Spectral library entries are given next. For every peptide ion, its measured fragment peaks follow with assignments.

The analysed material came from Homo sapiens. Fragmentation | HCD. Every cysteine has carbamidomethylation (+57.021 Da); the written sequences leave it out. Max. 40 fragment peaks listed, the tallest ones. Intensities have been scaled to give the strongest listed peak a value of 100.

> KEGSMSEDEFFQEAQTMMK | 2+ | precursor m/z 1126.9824
1118.4691/100 precursor-NH3²⁺
510.2426/96 y4
1117.9858/87 precursor-H2O²⁺
129.1028/85 y1-H2O
709.3450/77 y6
864.3358/69 b8
409.1931/65 y3
1113.5029/61 y9
1615.6652/53 b14
1260.5752/52 y10
278.1529/51 y2
913.8862/51 b16-H2O²⁺
1504.6487/49 y12
838.3708/49 y7
136.0758/48
1140.4647/47 b10
1544.6210/46 b13
1720.7404/46 y14
966.4261/45 y8
277.1546/41
1287.4900/40
147.1128/27 y1
1995.8064/25 y17
249.1598/24
1389.6398/24 y11
1415.5841/23 b12
244.1649/23
749.3118/23 b7
2125.8818/23
1743.7231/22 b15
638.2980/21 y5
949.4077/20 y8-NH3
1633.6903/19 y13
1108.9658/19
130.0865/18 y1-NH3
993.3906/18 b9
1122.4716/17
1690.8948/17
1777.8470/16
914.8752/16
Conf.: 0.99

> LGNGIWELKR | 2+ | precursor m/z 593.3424
537.3152/100
731.4183/47 y5
277.1187/38
120.0813/35
795.4537/26
249.1232/26
794.4526/23
908.5328/22
708.4230/16
907.5249/15
175.1191/14 y1
536.7984/13 y9²⁺
707.4200/12
1072.5884/12 y9
901.5248/11 y7
545.3386/10 y4
129.1027/9
355.0706/8
440.2606/8
416.2996/8 y3
297.1566/8
136.0760/8
520.2873/5
585.3334/5 precursor-NH3²⁺ M+1
508.2902/5 y8²⁺
584.8296/5 precursor-NH3²⁺
171.1131/5 b2
143.1182/5 a2
342.1768/5 b4
410.2402/4
427.2683/4
1015.5659/4 y8
110.0718/4
390.2023/4
451.2640/4 y7²⁺
499.7740/4 y8-NH3²⁺
317.1839/4
844.5009/4 y6
229.0934/4 internal GNG
650.3846/3
Conf.: 0.99

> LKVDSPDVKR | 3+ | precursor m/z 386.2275
129.1022/100
816.4206/43 y7
175.1189/42 y1
614.3613/36 y5
307.6845/34 y5²⁺
701.3935/31 y6
201.6447/23 y3²⁺
303.2138/23 y2
351.2002/21 y6²⁺
657.3663/21
517.3087/20 y4
402.2818/20 y3
215.1024/16 internal VD
136.0757/14
572.3510/12
473.2823/12
556.3640/11
522.2958/11 y9²⁺
915.4866/10 y8
200.1028/9
342.8571/7
242.1861/7 b2
458.2470/7 y8²⁺
600.3456/7
187.1076/7 internal VD-CO
183.1490/7
408.7134/7 y7²⁺
213.0871/7 internal PD
197.1034/6
147.1128/6
175.0712/6
487.2684/6
360.1982/5
430.2290/5 internal KVDS
143.1178/5
642.3075/5
449.2419/5 y8-H2O²⁺
278.6856/5
302.1346/5 internal VDS
342.1964/5 y6-H2O²⁺
Conf.: 0.99

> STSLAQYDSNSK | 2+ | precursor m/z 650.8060
912.4062/100 y8
713.3119/52 y6
258.1087/51 b3-H2O
359.0287/43
841.3695/37 y7
435.2200/29 y4
824.3439/29 y7-NH3
1112.5201/25 y10
550.2495/24 y5
429.0890/23
1025.4922/23 y9
173.1287/19 internal SL-CO
240.0974/19
371.1931/19 b4-H2O
161.0922/16 a2
171.0766/16 b2-H2O
189.0874/15 b2
201.1233/15 internal SL
143.0815/14
129.1026/13 y1-H2O
186.0876/12
355.0703/12
147.1128/11 y1
313.0248/11
353.1834/10
234.1452/10 y2
110.0720/7
478.7571/7
276.1191/7 b3
343.1979/7
424.2194/6
116.0708/5
171.1131/5
257.1244/5
895.3798/5 y8-NH3
361.2107/5
877.3643/5
823.3580/5 y7-H2O
235.1194/5
571.2982/5
Conf.: 0.99